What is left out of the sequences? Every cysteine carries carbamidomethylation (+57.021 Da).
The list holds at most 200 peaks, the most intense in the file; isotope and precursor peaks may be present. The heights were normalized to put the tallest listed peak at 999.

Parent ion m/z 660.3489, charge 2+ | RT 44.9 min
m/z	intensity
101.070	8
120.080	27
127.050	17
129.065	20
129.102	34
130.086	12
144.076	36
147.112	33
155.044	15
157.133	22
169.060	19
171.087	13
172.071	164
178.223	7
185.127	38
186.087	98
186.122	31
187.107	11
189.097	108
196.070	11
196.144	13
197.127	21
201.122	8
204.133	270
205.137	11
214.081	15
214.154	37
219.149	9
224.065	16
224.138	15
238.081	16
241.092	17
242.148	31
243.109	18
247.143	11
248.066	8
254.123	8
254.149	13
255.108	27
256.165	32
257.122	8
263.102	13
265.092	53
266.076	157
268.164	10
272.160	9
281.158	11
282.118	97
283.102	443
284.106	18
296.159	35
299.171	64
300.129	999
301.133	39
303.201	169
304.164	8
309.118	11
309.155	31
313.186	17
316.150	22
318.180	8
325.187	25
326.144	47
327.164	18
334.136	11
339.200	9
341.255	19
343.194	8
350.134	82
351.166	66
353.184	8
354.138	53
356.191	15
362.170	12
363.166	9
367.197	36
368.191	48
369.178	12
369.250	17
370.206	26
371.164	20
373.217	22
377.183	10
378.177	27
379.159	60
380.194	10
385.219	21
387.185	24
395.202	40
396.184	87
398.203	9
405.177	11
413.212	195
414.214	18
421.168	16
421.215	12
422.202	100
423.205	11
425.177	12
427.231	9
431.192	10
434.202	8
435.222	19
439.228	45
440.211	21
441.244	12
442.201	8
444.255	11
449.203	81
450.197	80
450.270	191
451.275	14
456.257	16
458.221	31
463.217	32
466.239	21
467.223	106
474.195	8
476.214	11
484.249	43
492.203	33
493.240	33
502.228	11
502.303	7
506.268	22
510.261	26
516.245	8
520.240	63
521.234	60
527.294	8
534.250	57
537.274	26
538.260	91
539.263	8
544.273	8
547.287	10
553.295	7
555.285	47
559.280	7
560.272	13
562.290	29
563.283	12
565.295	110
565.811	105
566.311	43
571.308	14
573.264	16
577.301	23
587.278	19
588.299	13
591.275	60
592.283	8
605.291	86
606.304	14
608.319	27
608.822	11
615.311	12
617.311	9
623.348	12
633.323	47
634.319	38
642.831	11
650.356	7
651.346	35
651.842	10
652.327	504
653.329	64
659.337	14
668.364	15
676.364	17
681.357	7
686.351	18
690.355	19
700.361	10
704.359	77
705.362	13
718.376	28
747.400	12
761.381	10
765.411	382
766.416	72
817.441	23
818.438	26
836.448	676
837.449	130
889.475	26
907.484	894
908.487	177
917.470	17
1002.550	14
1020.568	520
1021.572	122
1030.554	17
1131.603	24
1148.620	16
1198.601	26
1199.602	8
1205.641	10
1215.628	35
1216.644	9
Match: NGQLAAISDFVGK
Match confidence: secure, 99%
Stretches of unproven order: none
Peak annotations:
147.112  y1+
204.133  y2+
303.201  y3+
450.270  y4+
565.295  y5+
652.327  y6+
765.411  y7+
836.448  y8+
907.484  y9+
1020.568  y10+
1148.620  y11+
1205.641  y12+
172.071  b2+
300.129  b3+
413.212  b4+
484.249  b5+
555.285  b6+
668.364  b7+
129.102  y1-H2O+
130.086  y1-NH3+
186.122  y2-H2O+
187.107  y2-NH3+
547.287  y5-H2O+
634.319  y6-H2O+
747.400  y7-H2O+
818.438  y8-H2O+
889.475  y9-H2O+
1002.550  y10-H2O+
1131.603  y11-NH3+
565.811  y11-H2O++
155.044  b2-NH3+
282.118  b3-H2O+
283.102  b3-NH3+
395.202  b4-H2O+
396.184  b4-NH3+
466.239  b5-H2O+
467.223  b5-NH3+
537.274  b6-H2O+
538.260  b6-NH3+
650.356  b7-H2O+
144.076  a2+
385.219  a4+
456.257  a5+
527.294  a6+
651.346  p-H2O++
157.133  int LA-CO
185.127  int LA
186.087  int GQ
201.122  int IS
214.154  int QL-CO
219.149  int FV-CO
242.148  int QL
247.143  int FV
254.149  int AIS-H2O
256.165  int LAA
263.102  int DF
272.160  int AIS
299.171  int GQL
304.164  int FVG
313.186  int QLA
316.150  int ISD
343.194  int AAIS
350.134  int SDF
362.170  int DFV
369.250  int LAAI
370.206  int GQLA
387.185  int AISD
449.203  int SDFV
463.217  int ISDF
101.070  immonium Q
120.080  immonium F
205.137  y2+ isotope
284.106  b3-NH3+ isotope
301.133  b3+ isotope
414.214  b4+ isotope
451.275  y4+ isotope
539.263  b6-NH3+ isotope
566.311  y11-H2O++ isotope
651.842  p-H2O++ isotope
653.329  y6+ isotope
766.416  y7+ isotope
837.449  y8+ isotope
908.487  y9+ isotope
1021.572  y10+ isotope

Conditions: Experimental condition: run type: standard. The experiment used HCD for fragmentation. Sample: chemically synthesised peptides.